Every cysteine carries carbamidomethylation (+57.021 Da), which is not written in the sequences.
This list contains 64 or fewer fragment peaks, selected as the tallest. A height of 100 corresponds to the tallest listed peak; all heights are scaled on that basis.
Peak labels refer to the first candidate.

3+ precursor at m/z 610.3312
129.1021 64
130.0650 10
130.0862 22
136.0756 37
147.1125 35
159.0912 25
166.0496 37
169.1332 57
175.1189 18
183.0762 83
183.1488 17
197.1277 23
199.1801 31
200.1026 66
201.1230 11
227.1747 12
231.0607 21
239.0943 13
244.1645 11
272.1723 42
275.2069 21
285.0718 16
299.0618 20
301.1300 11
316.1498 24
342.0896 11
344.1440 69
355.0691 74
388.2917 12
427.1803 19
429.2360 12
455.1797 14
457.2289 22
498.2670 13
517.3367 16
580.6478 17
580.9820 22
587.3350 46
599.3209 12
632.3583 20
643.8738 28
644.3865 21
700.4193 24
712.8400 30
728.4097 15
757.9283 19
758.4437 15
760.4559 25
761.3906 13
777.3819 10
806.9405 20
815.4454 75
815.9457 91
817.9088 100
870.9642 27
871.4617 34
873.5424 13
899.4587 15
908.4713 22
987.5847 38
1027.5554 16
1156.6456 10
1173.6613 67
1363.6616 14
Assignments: 147.1125 (y1), 275.2069 (y2), 388.2917 (y3), 517.3367 (y4), 632.3583 (y5), 760.4559 (y6), 873.5424 (y7), 987.5847 (y8), 1173.6613 (y9), 587.3350 (y9^2+), 643.8738 (y10^2+), 700.4193 (y11^2+), 757.9283 (y12^2+), 815.4454 (y13^2+), 200.1026 (b2), 599.3209 (b10^2+), 129.1021 (y1-18), 130.0862 (y1-17), 1156.6456 (y9-17), 806.9405 (y13-17^2+), 870.9642 (y14-17^2+), 183.0762 (b2-17), 712.8400 (b12-17^2+), 344.1440 (int N[+0.9840]DL), 457.2289 (int N[+0.9840]DLI), 159.0912 (immonium W), 815.9457 (y13^2+ iso1), 871.4617 (y14-17^2+ iso1)
Peptide call: AQN[+0.9840]DLIWNIKDELKK, firm
Mods: deamidation on N3
Molecular formula: C82H133N21O26
Calculated mass: 1827.9731 Da
Matched intensity: 55%
Bonds covered: 13 of 14
From protein: Poly [ADP-ribose] polymerase 1 (PARP1, P09874)

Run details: Taxonomy: Homo sapiens. Sample details: strain: SNU175. Proteins were proteolysed with trypsin. The spectra were recorded with HCD fragmentation.